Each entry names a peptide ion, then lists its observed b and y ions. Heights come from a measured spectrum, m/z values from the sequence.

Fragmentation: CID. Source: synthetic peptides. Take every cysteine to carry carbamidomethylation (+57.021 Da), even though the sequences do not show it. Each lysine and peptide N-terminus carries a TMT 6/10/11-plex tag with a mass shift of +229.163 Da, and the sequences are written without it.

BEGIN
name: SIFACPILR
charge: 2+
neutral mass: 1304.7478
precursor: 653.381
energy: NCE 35
Product m/z  I(rel)       Annotation
======================================
288.20       60           y2
317.20       373          b1
401.29       24           y3
430.29       385          b2
438.74       24           y7^2
498.34       277          y4
577.35       470          b3
648.39       96           b4
658.37       60           y5
729.41       325          y6
808.42       999          b5
876.48       806          y7
905.48       36           b6
989.56       421          y8
1018.56      518          b7
1131.64      445          b8
END

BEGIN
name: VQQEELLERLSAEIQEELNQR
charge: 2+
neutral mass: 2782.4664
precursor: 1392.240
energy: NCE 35
Product m/z  I(rel)       Annotation
======================================
417.22       36           y3
457.30       89           b2
530.30       303          y4
585.36       143          b3
659.35       392          y5
714.40       464          b4
715.37       89           y12^2
788.39       89           y6
793.42       54           y13^2
813.46       18           b12^2
843.44       553          b5
877.98       89           b13^2
914.48       18           y15^2
916.45       125          y7
934.52       36           b14^2
956.53       392          b6
971.02       71           y16^2
998.55       71           b15^2
1029.53      803          y8
1035.54      375          y17^2
1063.07      178          b16^2
1069.61      375          b7
1100.07      71           y18^2
1127.59      303          b17^2
1158.57      161          y9
1164.10      54           y19^2
1184.13      71           b18^2
1198.65      839          b8
1228.12      143          y20^2
1229.61      196          y10
1241.16      392          b19^2
1305.18      999          b20^2
1316.64      392          y11
1354.75      446          b9
1429.73      500          y12
1467.84      161          b10
1554.87      107          b11
1585.83      624          y13
1625.91      161          b12
1714.87      71           y14
1754.95      910          b13
1827.96      71           y15
1868.03      178          b14
1941.04      303          y16
1996.09      143          b15
END

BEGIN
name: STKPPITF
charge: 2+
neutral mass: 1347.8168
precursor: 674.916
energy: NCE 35
Product m/z  I(rel)       Annotation
======================================
267.13       10           y2
317.20       30           b1
418.25       30           b2
436.78       60           b4^2
477.27       20           y4
485.31       20           b5^2
541.85       999          b6^2
574.32       400          y5
592.38       500          b7^2
775.51       320          b3
931.58       40           y6
1032.63      40           y7
1082.70      20           b6
END

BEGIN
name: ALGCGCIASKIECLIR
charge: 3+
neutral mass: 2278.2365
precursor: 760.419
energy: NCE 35
Product m/z  I(rel)       Annotation
======================================
288.20       25           y2
301.21       200          b1
414.29       150          b2
471.31       100          b3
561.32       450          y4
580.85       75           y7^2
624.37       175          y8^2
631.34       150          b4
659.89       175          y9^2
688.36       100          b5
690.36       100          y5
716.43       125          y10^2
738.91       999          b10^2
795.45       300          b11^2
796.45       150          y11^2
803.44       125          y6
824.96       175          y12^2
848.40       225          b6
859.97       974          b12^2
904.97       100          y13^2
933.48       649          y14^2
939.99       375          b13^2
961.48       125          b7
990.03       624          y15^2
996.53       575          b14^2
1032.52      100          b8
1053.07      500          b15^2
1119.55      25           b9
1160.70      25           y7
1247.73      125          y8
1318.77      75           y9
1431.86      25           y10
END

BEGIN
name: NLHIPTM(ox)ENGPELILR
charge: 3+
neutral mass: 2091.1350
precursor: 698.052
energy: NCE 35
Product m/z  I(rel)       Annotation
======================================
288.20       70           y2
344.21       50           b1
401.29       80           y3
402.75       10           b5^2
456.27       10           y8^2
526.79       50           b7^2
591.31       80           b8^2
594.36       919          b3
644.83       60           y11^2
676.85       669          b10^2
707.44       999          b4
740.47       190          y6
749.90       240          y13^2
789.89       50           b12^2
797.49       270          y7
846.43       30           b13^2
902.98       50           b14^2
905.54       20           b6
911.53       210          y8
959.52       60           b15^2
1040.57      140          y9
1187.61      60           y10
1288.66      20           y11
1385.71      110          y12
END

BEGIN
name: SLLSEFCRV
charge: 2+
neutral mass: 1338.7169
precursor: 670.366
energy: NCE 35
Product m/z  I(rel)       Annotation
======================================
274.19       20           y2
317.20       230          b1
399.18       10           y6^2
430.29       340          b2
434.22       40           y3
543.37       470          b3
581.29       689          y4
611.83       559          b8^2
630.40       240          b4
710.33       90           y5
759.45       999          b5
797.36       340          y6
906.51       440          b6
910.45       300          y7
1023.53      210          y8
1066.54      200          b7
END

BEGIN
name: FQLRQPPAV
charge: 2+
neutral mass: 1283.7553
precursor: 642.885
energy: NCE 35
Product m/z  I(rel)       Annotation
======================================
286.18       240          y3
377.24       220          b1
383.23       999          y4
387.74       559          b4^2
451.77       529          b5^2
500.30       330          b6^2
505.30       340          b2
511.29       30           y5
548.83       350          b7^2
584.35       859          b8^2
618.38       240          b3
667.39       150          y6
774.48       420          b4
780.47       190          y7
902.54       519          b5
908.53       350          y8
1167.68      10           b8
END

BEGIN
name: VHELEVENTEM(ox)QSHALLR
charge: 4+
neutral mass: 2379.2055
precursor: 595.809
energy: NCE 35
Product m/z  I(rel)       Annotation
======================================
233.65       40           b2^2
288.20       10           y2
298.17       240          b3^2
305.20       30           y5^2
329.24       80           b1
348.71       10           y6^2
354.72       380          b4^2
401.29       50           y3
419.24       999          b5^2
439.22       20           y11^3
466.30       290          b2
468.77       440          b6^2
472.32       70           y4
482.23       20           y12^3
486.26       130          y8^2
515.26       70           y13^3
533.29       280          b7^2
550.78       140          y9^2
558.27       30           y14^3
601.30       30           y10^2
609.38       70           y5
638.98       20           y16^3
640.84       60           b9^2
658.32       559          y11^2
660.65       30           b15^3
696.42       100          y6
698.34       20           b16^3
705.36       120          b10^2
708.42       90           b4
722.85       599          y12^2
736.04       20           b17^3
772.38       639          y13^2
778.88       30           b11^2
824.47       50           y7
836.90       330          y14^2
837.47       450          b5
893.44       120          y15^2
936.54       40           b6
971.51       20           y8
1065.58      10           b7
1100.55      10           y9
END

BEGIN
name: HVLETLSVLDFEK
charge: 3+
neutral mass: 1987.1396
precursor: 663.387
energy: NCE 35
Product m/z  I(rel)       Annotation
======================================
326.70       20           y3^2
354.72       20           b4^2
376.28       400          y1
405.24       120          b5^2
440.75       60           y5^2
461.78       80           b6^2
466.30       30           b2
490.29       40           y6^2
505.32       809          y2
533.80       20           y7^2
554.83       160          b8^2
579.38       40           b3
590.34       20           y8^2
611.37       579          b9^2
640.87       20           y9^2
652.39       280          y3
668.89       320          b10^2
708.42       60           b4
742.42       629          b11^2
767.41       629          y4
806.94       999          b12^2
809.47       50           b5
880.50       400          y5
922.56       70           b6
979.57       40           y6
1009.59      50           b7
1066.60      50           y7
1108.66      50           b8
END